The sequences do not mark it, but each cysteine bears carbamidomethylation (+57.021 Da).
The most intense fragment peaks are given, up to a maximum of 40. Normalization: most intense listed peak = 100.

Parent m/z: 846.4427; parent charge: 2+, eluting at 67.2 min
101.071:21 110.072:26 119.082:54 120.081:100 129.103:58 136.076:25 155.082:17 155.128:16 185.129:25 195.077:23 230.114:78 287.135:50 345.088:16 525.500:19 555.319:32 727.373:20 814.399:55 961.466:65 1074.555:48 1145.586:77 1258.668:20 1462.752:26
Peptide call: TQGFLALFSGDTGEIK[+8.0142]
P(correct): 99%
Next best: none
Modified residues: a heavy SILAC label on K16
Elemental formula: C70[13C]6H118N16[15N]2O25
Precursor neutral mass: 1690.871 Da
Labelled peaks:
* 120.081 = imm F
* 230.114 = b2
* 1145.586 = y11
* 961.466 = y9
* 814.399 = y8
* 287.135 = b3
* 1074.555 = y10
* 555.319 = y5
* 1462.752 = y14
* 185.129 = internal LA
* 101.071 = imm Q
* 1258.668 = y12
* 727.373 = y7
* 155.128 = y1

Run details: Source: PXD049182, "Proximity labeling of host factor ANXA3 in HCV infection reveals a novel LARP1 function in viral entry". Conditions of this sample: organism: Homo sapiens; hepatitis C virus; strain: Huh7.5; material: cell lysate streptavidin pull-down; extract: biotinylated proteins, streptavidin enrichment, in-gel trypsin digest. Digested with trypsin. Tandem mass spectra were obtained on Q Exactive by means of HCD fragmentation.